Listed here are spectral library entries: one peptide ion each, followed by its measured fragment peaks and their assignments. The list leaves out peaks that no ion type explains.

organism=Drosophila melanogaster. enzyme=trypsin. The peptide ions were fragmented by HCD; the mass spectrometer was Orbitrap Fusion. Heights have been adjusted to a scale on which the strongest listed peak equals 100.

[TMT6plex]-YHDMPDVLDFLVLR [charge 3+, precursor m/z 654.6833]
x=974.60 y=11.5 [y8],
x=876.54 y=14.5 [y7 13C],
x=875.53 y=13.2 [y7],
x=776.36 y=21.2 [b4],
x=762.45 y=21.3 [y6],
x=647.42 y=28.3 [y5],
x=645.32 y=77.7 [b3],
x=530.29 y=14.4 [b2],
x=494.72 y=8.4 [b6^2],
x=475.26 y=7.8 [int VLDF],
x=393.23 y=12.6 [b1],
x=388.68 y=9.6 [b4^2],
x=387.27 y=10.0 [y3],
x=376.19 y=8.7 [int LDF],
x=323.16 y=100.0 [b3^2],
x=312.16 y=9.2 [int PDV],
x=288.20 y=6.6 [y2],
x=271.18 y=6.6 [y2-NH3],
x=265.65 y=26.7 [b2^2],
x=263.10 y=15.5 [int DF],
x=261.16 y=9.9 [int FL],
x=230.17 y=25.6 [intact tag],
x=213.09 y=49.0 [int PD],
x=185.09 y=6.5 [int PD-CO],
x=175.12 y=24.8 [y1],
x=120.08 y=19.0 [F immonium],
x=110.07 y=17.4 [H immonium]
Confidence in the match: 99%

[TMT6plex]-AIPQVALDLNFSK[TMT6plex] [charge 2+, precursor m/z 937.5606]
x=1573.92 y=2.2 [y12],
x=1460.83 y=34.2 [y11],
x=1443.80 y=4.0 [y11-NH3],
x=1442.82 y=2.8 [y11-H2O],
x=1363.77 y=2.5 [y10],
x=1346.75 y=2.2 [y10-NH3],
x=1264.75 y=2.8 [b10],
x=1235.72 y=9.1 [y9],
x=1150.70 y=1.7 [b9],
x=1136.65 y=17.9 [y8],
x=1118.64 y=1.0 [y8-H2O],
x=1065.61 y=11.7 [y7],
x=1037.62 y=8.1 [b8],
x=952.53 y=14.4 [y6],
x=935.50 y=1.2 [y6-NH3],
x=929.05 y=1.5 [parent-NH3^2],
x=922.59 y=2.6 [b7],
x=837.50 y=24.3 [y5],
x=809.51 y=6.8 [b6],
x=738.47 y=8.3 [b5],
x=724.42 y=15.3 [y4],
x=710.48 y=4.2 [a5],
x=707.39 y=2.6 [y4-NH3],
x=639.40 y=13.0 [b4],
x=624.33 y=6.6 [int PQVALD],
x=611.41 y=3.9 [a4],
x=610.38 y=12.6 [y3],
x=509.31 y=4.5 [int PQVAL],
x=463.31 y=16.4 [y2],
x=445.30 y=1.2 [y2-H2O],
x=414.29 y=64.1 [b2],
x=396.22 y=8.6 [int PQVA],
x=386.30 y=32.2 [a2],
x=376.28 y=11.6 [y1],
x=325.19 y=9.8 [int PQV],
x=301.21 y=100.0 [b1],
x=300.16 y=2.2 [int ALD],
x=273.21 y=25.0 [a1],
x=230.17 y=45.3 [intact tag],
x=228.13 y=1.5 [int QV],
x=226.12 y=18.7 [int PQ],
x=211.14 y=1.5 [int IP],
x=198.12 y=3.0 [int PQ-CO],
x=183.15 y=2.4 [int IP-CO],
x=120.08 y=1.1 [F immonium]
Confidence in the match: 99%